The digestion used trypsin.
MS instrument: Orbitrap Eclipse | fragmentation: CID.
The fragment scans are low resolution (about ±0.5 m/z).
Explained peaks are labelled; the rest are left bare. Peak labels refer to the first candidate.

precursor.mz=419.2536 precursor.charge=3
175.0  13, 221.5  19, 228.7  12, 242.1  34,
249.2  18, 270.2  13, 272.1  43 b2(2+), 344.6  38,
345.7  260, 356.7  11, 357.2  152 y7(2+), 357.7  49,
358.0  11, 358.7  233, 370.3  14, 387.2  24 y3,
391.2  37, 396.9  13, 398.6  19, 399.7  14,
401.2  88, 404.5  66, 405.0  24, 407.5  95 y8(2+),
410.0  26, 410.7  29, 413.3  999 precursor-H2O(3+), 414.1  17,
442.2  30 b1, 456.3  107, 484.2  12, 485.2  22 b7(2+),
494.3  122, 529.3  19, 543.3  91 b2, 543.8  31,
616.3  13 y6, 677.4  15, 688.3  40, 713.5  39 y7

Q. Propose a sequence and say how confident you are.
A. [TMTpro]-HTPSAAVLR
Match confidence: 0.99

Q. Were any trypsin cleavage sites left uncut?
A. The peptide contains none.

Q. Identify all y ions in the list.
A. y3, y6, y7 and y8.